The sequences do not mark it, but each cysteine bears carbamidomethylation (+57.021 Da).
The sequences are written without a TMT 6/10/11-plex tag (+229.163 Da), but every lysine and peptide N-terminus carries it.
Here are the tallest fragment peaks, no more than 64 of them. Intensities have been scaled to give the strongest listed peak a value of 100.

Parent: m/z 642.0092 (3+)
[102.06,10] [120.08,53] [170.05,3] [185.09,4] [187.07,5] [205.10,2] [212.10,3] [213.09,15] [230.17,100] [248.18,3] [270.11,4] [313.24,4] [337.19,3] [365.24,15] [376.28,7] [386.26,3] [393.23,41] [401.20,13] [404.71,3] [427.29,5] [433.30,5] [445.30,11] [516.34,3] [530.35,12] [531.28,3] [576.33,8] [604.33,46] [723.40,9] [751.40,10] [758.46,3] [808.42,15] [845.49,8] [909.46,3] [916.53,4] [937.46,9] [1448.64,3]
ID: YPNFGEAASKPDGL (0.99)
Molecular formula: C82[13C]8H136N18[15N]2O26
Bond coverage: 9 of 13
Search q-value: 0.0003
Protein: Carbonic anhydrase (cahz, Q92051)
Protein positions: 127-140
Identified fragments:
102.06,imm E
120.08,imm F
185.09,internal PD-CO
187.07,internal GE
205.10,internal FG
212.10,internal PN
213.09,internal PD
230.17,tag ion
270.11,internal PDG
365.24,a_1
393.23,b_1
401.20,y_4
427.29,internal SK-H2O
445.30,internal SK
516.34,internal ASK
576.33,a_3
604.33,b_3
723.40,a_4
751.40,b_4
758.46,y_5
808.42,b_5
845.49,y_6
909.46,a_6
916.53,y_7
937.46,b_6

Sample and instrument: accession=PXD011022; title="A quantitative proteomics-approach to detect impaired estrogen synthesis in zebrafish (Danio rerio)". Source species: Danio rerio. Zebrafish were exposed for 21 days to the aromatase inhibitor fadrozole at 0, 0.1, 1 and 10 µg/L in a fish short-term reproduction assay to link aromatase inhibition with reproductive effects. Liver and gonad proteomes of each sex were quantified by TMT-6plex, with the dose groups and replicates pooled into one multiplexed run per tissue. The protease here was trypsin. Recorded on Q Exactive.